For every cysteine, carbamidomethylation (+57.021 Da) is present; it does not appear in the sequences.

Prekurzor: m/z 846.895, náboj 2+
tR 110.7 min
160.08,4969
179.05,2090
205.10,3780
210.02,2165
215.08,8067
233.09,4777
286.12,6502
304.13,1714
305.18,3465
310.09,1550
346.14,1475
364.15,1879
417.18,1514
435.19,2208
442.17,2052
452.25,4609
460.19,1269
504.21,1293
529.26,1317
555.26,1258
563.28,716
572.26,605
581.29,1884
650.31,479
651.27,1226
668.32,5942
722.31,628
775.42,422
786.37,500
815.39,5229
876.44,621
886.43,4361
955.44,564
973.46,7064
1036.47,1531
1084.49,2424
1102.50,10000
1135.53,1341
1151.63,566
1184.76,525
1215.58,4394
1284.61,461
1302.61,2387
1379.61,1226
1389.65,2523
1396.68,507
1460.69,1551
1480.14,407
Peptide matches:
1. MTASSIESAFSEFASK	almost certain, 99%
Modified residues: none
Molecular formula: C73H113N17O27S
Bonds covered: 12 of 15
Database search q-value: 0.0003
From protein: Transferrin receptor protein 1 (tfr1a, A0A1S3QWQ7)
Residues: 143-158
Species: Salmo salar
Order not shown by the fragments: M1-T2, A14-K16
Matched peaks:
1102.50 y10
215.08 b2-18
973.46 y9
286.12 b3-18
668.32 y6
815.39 y7
233.09 b2
452.25 y4
1215.58 y11
886.43 y8
205.10 a2
305.18 y3
1389.65 y13
1084.49 y10-18
1302.61 y12
435.19 int(ESAF)
581.29 y5
364.15 int(FSE)
304.13 b3
1460.69 y14
460.19 b5-18
563.28 y5-18
650.31 y6-18
1284.61 y12-18

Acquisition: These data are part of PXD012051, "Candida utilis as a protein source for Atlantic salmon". The material is from Salmo salar. Sample details: material: blood plasma. Digestion protease: trypsin. Analysis was carried out on Q Exactive.